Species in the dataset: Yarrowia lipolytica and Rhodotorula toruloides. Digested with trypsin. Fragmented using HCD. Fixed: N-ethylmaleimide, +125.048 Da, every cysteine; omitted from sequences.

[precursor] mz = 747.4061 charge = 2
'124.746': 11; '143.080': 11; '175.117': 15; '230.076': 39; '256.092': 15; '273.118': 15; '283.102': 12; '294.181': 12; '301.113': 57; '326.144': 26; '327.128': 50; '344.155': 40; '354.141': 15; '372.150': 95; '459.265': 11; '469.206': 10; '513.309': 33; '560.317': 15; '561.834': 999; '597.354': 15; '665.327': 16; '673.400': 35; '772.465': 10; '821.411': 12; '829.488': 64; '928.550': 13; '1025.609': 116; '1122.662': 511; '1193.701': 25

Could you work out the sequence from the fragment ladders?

The precursor at m/z 747.4061, charge 2+, has a neutral mass of 1492.798 Da.

y ions, from the C-terminus, starting at water plus a proton (19.018):
y1 175.117: +156.099 = R
y? 459.265: +284.148 = a gap that could be Q + R
y? 560.317: +101.052 = T
y? 673.400: +113.083 = L/I
y? 772.465: +99.065 = V
y? 829.488: +57.023 = G
y? 928.550: +99.062 = V
y? 1025.609: +97.059 = P
y? 1122.662: +97.053 = P
y? 1193.701: +71.039 = A
MH+ - last y ion: 300.10 = a gap that could be H + Y, or N + W

Take a proton (1.007) as the start and read the b series from the N-terminus:
b? 230.076: +229.069 = a gap that could be D + N
b? 301.113: +71.037 = A
b? 372.150: +71.037 = A
b? 469.206: +97.056 = P
b? 665.327: +196.121 = a gap that could be P + V
b? 821.411: +156.084 = a gap that could be R, or G + V

These steps get as far as (229.069 Da)AAPPVGVLT(284.148 Da)R, leaving the gaps open. L is written for L/I.

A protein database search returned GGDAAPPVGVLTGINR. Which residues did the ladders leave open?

229.069: GGD, 229.070 by calculation
284.148: GIN, 284.148 by calculation
The whole peptide comes to 1492.800 Da, against 1492.798 measured.

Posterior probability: 0.99
Peak identities:
175.12  y1
459.27  y4
560.32  y5
673.40  y6
772.47  y7
829.49  y8
928.55  y9
1025.61  y10
513.31  y10++
1122.66  y11
561.83  y11++
1193.70  y12
597.35  y12++
230.08  b3
301.11  b4
372.15  b5
469.21  b6
665.33  b8
821.41  b10
283.10  b4-H2O
354.14  b5-H2O
273.12  a4
344.16  a5
143.08  int AA
294.18  int PPV